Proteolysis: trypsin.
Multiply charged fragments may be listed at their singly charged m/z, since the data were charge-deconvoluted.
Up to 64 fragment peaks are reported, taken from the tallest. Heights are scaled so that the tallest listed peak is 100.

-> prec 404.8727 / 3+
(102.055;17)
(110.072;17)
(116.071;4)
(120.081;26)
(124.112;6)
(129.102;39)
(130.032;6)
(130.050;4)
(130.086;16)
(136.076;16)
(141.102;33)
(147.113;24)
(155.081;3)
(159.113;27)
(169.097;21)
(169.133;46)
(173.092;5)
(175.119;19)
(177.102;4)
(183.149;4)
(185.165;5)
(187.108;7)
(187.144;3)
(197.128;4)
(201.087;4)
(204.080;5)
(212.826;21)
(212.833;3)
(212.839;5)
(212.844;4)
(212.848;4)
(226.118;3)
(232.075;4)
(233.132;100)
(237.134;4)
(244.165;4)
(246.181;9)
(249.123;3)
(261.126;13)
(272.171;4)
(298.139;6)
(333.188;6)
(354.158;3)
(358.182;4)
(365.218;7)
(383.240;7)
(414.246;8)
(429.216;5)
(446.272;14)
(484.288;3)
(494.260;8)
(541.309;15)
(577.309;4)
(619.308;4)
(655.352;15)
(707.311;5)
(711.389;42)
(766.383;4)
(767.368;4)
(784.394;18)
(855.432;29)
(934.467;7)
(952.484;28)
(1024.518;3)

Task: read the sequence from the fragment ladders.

Neutral mass 1211.596 Da (precursor m/z 404.8727, 3+).

y ions, from the C-terminus, starting at water plus a proton (19.018):
y1 147.113: +128.095 = K
y2 246.181: +99.068 = V
y3 383.240: +137.059 = H
y4 484.288: +101.048 = T
y5 541.309: +57.021 = G
y6 655.352: +114.043 = N
y7 784.394: +129.042 = E
y8 855.432: +71.038 = A
y9 952.484: +97.052 = P
What remains between the final y ion and the whole peptide (MH+)? 260.12 = a gap consistent with L/I + M(+15.99), or P + Y

Start at 1.007 (a proton) and follow the b series from the N-terminus:
b2 261.126: +260.119 = a gap consistent with L/I + M(+15.99), or P + Y
b3 358.182: +97.056 = P
b4 429.216: +71.034 = A

Partial sequence: {260.119}PAENGTHVK.

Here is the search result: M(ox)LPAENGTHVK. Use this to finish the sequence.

260.119 Da is M(ox)L, whose residues add up to 260.119.
Calculated mass 1211.597 Da; observed 1211.596 Da.

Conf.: 99%
Matched peaks: 102.06 imm. E; 110.07 imm. H; 129.10 y_1-H2O; 130.09 y_1-NH3; 147.11 y_1; 197.13 b_2-CH4SO; 233.13 a_2; 246.18 y_2; 261.13 b_2; 298.14 int(PAE); 358.18 b_3; 365.22 b_4-CH4SO; 383.24 y_3; 429.22 b_4; 484.29 y_4; 494.26 b_5-CH4SO; 541.31 y_5; 655.35 y_6; 766.38 y_7-H2O; 767.37 y_7-NH3; 784.39 y_7; 855.43 y_8; 934.47 y_9-H2O; 952.48 y_9